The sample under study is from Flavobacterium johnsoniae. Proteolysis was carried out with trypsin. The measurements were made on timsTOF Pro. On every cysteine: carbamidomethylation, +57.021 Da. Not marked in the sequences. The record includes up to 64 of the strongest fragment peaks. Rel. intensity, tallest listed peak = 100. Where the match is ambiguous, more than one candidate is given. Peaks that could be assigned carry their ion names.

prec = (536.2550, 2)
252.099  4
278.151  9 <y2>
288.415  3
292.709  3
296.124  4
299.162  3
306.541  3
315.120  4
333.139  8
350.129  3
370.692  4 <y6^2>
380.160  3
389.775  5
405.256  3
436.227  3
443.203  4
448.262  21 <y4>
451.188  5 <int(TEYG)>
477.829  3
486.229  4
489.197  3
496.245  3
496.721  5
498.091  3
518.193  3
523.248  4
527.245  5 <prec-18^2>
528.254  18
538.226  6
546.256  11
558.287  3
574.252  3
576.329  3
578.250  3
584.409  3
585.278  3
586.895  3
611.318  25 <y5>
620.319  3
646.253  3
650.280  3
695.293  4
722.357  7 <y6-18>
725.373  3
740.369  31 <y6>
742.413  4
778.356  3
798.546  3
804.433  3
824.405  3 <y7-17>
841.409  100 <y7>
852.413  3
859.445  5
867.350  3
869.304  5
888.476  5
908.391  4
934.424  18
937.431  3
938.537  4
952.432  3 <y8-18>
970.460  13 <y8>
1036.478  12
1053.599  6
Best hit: TETEYGLMK
Estimated confidence: firm
Modified residues: none
Precursor mass error: +0.0 ppm
Intensity explained: 50%
Organism: Flavobacterium johnsoniae